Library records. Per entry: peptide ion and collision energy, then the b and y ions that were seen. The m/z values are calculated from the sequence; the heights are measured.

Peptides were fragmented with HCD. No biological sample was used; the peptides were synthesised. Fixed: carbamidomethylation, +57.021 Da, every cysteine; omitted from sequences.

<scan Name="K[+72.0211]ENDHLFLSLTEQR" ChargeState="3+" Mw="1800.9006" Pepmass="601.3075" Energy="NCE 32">
<m_z>733.38 533.27 175.12 405.19 696.29 348.65 303.18 993.54 846.47 809.38 956.45 478.73 646.35 432.22 330.17 578.79 535.27 559.24 1106.62 801.40 1069.53 444.21 1156.56 622.34 736.88 1269.65 267.14 814.40</m_z>
<i>100 69 67 44 38 36 31 30 25 22 22 21 20 17 14 7 7 6 5 5 5 4 4 3 2 1 1 1</i>
<label>"y6+" "y4+" "y1+" "b6++" "b5+" "b5++" "y2+" "y8+" "y7+" "b6+" "b7+" "b7++" "y5+" "y3+" "b2+" "b9++" "b8++" "b4+" "y9+" "y13++" "b8+" "b3+" "b9+" "y10++" "y12++" "b10+" "y4++" "b13++"</label>
</scan>

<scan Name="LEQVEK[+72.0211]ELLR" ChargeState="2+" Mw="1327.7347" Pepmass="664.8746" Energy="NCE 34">
<m_z>859.49 958.56 1086.62 730.45 243.13 530.33 371.19 175.12 401.29 288.20 1215.66 470.26 365.73 799.42 599.30 479.78 430.25</m_z>
<i>100 86 63 46 36 33 30 27 22 20 14 4 3 2 2 2 2</i>
<label>"y6+" "y7+" "y8+" "y5+" "b2+" "y4+" "b3+" "y1+" "y3+" "y2+" "y9+" "b4+" "y5++" "b6+" "b5+" "y7++" "y6++"</label>
</scan>

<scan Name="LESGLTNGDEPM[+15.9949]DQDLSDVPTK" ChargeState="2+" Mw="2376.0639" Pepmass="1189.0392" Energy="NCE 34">
<m_z>345.21 444.28 1361.63 248.16 759.42 646.34 147.11 559.31 681.32 243.13 387.19</m_z>
<i>100 29 23 16 16 14 11 11 10 9 9</i>
<label>"y3+" "y4+" "y12+" "y2+" "y7+" "y6+" "y1+" "y5+" "y12++" "b2+" "b4+"</label>
</scan>

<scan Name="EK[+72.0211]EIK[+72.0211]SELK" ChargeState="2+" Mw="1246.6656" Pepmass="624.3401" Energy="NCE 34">
<m_z>918.51 676.39 476.27 789.47 330.17 260.20 147.11 459.21 389.24 559.82 1118.63 572.29</m_z>
<i>100 85 60 55 39 29 27 12 8 8 3 3</i>
<label>"y7+" "y5+" "y4+" "y6+" "b2+" "y2+" "y1+" "b3+" "y3+" "y8++" "y8+" "b4+"</label>
</scan>

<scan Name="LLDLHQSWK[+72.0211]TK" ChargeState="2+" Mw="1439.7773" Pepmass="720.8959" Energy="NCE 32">
<m_z>721.39 342.20 986.51 147.11 849.45 493.76 248.16 592.35 227.18 664.35 550.30 634.36 807.44 1193.63 1099.59 448.28 607.81 361.20 1214.62 425.23 647.84 993.52 597.32</m_z>
<i>100 11 8 7 6 6 6 4 3 3 3 3 3 3 2 2 2 2 2 2 1 1 1</i>
<label>"y5+" "b3+" "y7+" "y1+" "y6+" "y7++" "y2+" "b5+" "b2+" "y10++" "y8++" "y4+" "b7+" "b9+" "y8+" "y3+" "y9++" "y5++" "y9+" "y6++" "b10++" "b8+" "b9++"</label>
</scan>

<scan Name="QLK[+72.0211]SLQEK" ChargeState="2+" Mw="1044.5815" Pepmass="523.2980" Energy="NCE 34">
<m_z>604.33 804.45 147.11 517.30 276.16 404.21 917.53 242.15 402.73 529.30 459.27 899.48 442.27</m_z>
<i>100 63 37 28 27 17 15 14 13 7 6 5 5</i>
<label>"y5+" "y6+" "y1+" "y4+" "y2+" "y3+" "y7+" "b2+" "y6++" "b4+" "y7++" "b7+" "b3+"</label>
</scan>

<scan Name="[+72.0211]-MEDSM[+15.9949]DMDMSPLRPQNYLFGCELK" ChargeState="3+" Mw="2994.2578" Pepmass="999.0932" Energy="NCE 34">
<m_z>260.20 147.11 606.29 389.24</m_z>
<i>100 81 41 18</i>
<label>"y2+" "y1+" "y5+" "y3+"</label>
</scan>

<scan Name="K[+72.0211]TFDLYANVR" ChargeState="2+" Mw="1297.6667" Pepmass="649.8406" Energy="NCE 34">
<m_z>997.51 1098.56 735.41 850.44 622.33 175.12 302.17 459.27 564.27 388.23 449.24 368.21 677.35 274.19</m_z>
<i>100 46 45 41 40 35 22 20 8 6 6 2 1 1</i>
<label>"y8+" "y9+" "y6+" "y7+" "y5+" "y1+" "b2+" "y4+" "b4+" "y3+" "b3+" "y6++" "b5+" "y2+"</label>
</scan>

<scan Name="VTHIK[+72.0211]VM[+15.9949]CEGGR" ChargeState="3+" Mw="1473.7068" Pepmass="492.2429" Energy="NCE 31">
<m_z>175.12 232.14 418.20 338.18 651.38 289.16 326.19 201.12 451.27 897.49 375.73 650.80</m_z>
<i>100 61 28 20 17 14 11 4 3 2 1 1</i>
<label>"y1+" "y2+" "y4+" "b3+" "b5+" "y3+" "b5++" "b2+" "b4+" "b7+" "b6++" "b11++"</label>
</scan>

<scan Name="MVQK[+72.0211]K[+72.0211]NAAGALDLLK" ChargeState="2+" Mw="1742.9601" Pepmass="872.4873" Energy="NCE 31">
<m_z>985.57 1185.68 729.45 359.17 147.11 800.49 231.12 559.29 871.52 373.28 488.31 260.20 1385.80 601.39 759.41 672.43 944.49 757.43 693.40 1015.52 1513.86 593.35 536.78 686.35 508.27 1072.55 1143.58 1371.69 806.97 472.75 1597.86 628.84 493.29</m_z>
<i>100 77 70 60 58 57 50 48 46 45 39 32 30 30 21 15 9 8 7 6 5 4 3 3 3 2 1 1 1 1 1 1 1</i>
<label>"y10+" "y11+" "y7+" "b3+" "y1+" "y8+" "b2+" "b4+" "y9+" "y3+" "y4+" "y2+" "y12+" "y5+" "b5+" "y6+" "b7+" "y13++" "y12++" "b8+" "y13+" "y11++" "b9++" "b12++" "b8++" "b9+" "b10+" "b12+" "y14++" "b7++" "b14+" "b11++" "y10++"</label>
</scan>

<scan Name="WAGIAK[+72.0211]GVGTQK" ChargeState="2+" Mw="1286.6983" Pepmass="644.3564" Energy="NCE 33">
<m_z>860.48 1030.59 589.33 315.15 1101.63 147.11 789.45 258.12 433.24 973.57 275.17 532.31 855.47 376.22</m_z>
<i>100 92 72 65 52 52 47 45 38 17 16 14 13 10</i>
<label>"y8+" "y10+" "y6+" "b3+" "y11+" "y1+" "y7+" "b2+" "y4+" "y9+" "y2+" "y5+" "b8+" "y3+"</label>
</scan>

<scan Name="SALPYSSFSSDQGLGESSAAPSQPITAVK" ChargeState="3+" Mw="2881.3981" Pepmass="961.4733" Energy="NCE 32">
<m_z>940.55 628.40 159.08 1011.58 147.11 1082.62 470.78 418.27 272.16 843.49 532.28 246.18 1169.65 853.41 1327.58 619.31 369.21 1442.75 1256.68 317.22 506.30 1440.66 756.46 940.44 706.34 378.73 1270.56 531.35 1612.85 693.37 1027.47 1385.73 314.71 1176.07 1626.73</m_z>
<i>100 33 31 30 16 16 16 15 14 14 10 10 9 8 7 7 6 5 5 5 4 3 2 2 2 1 1 1 1 1 1 1 1 1 1</i>
<label>"y9+" "y6+" "b2+" "y10+" "y1+" "y11+" "y9++" "y4+" "b3+" "y8+" "b5+" "y2+" "y12+" "b8+" "b13+" "b6+" "b4+" "y15+" "y13+" "y3+" "y10++" "b14+" "y7+" "b9+" "b7+" "y7++" "b12+" "y5+" "y17+" "y14++" "b10+" "y14+" "y6++" "y24++" "b16+"</label>
</scan>

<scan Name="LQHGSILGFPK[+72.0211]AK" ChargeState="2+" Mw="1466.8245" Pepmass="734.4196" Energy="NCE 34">
<m_z>515.32 613.85 1089.63 719.41 832.49 1226.69 379.21 1032.61 953.52 147.11 218.15 945.58 242.15 636.35 523.26 662.39 418.27 806.45 749.43 436.23 1321.73</m_z>
<i>100 68 47 33 31 25 24 18 17 15 14 12 11 9 8 8 8 7 4 2 2</i>
<label>"y4+" "y11++" "y10+" "y6+" "y7+" "y11+" "b3+" "y9+" "b9+" "y1+" "y2+" "y8+" "b2+" "b6+" "b5+" "y5+" "y3+" "b8+" "b7+" "b4+" "b12+"</label>
</scan>